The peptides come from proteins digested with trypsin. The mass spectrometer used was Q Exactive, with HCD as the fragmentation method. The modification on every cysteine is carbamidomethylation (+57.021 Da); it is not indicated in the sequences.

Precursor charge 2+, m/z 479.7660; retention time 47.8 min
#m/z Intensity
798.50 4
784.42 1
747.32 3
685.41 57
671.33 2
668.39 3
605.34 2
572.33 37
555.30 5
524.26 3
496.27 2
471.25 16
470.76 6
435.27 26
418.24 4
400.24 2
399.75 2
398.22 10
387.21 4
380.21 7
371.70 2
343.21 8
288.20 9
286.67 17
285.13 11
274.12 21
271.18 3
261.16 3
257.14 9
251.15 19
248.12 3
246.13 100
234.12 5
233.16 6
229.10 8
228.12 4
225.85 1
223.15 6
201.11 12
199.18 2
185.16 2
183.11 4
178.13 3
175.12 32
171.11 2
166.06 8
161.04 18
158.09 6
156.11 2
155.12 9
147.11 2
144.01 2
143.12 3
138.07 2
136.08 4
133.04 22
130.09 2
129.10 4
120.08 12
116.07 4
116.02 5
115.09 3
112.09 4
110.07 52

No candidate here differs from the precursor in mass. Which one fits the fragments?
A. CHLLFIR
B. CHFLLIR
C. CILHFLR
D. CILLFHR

Candidate C. Compare the matched b and y ions: 8 for A, 6 for B, 14 for C and 10 for D.

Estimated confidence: almost certain, 99%
Fragment matches:
110.07: imm H
112.09: imm R-NH3
120.08: imm F
133.04: a1+
158.09: y1-NH3+
175.12: y1+
223.15: LH-CO internal
233.16: FL-CO internal
246.13: a2+
251.15: LH internal
257.14: HF-CO internal
261.16: FL internal
271.18: y2-NH3+
274.12: b2+
285.13: HF internal
286.67: y4++
288.20: y2+
343.21: y5++
387.21: b3+
398.22: LHF internal
399.75: y6++
418.24: y3-NH3+
435.27: y3+
470.76: p-H2O++
471.25: p-NH3++
496.27: a4+
524.26: b4+
555.30: y4-NH3+
572.33: y4+
668.39: y5-NH3+
671.33: b5+
685.41: y5+
784.42: b6+
798.50: y6+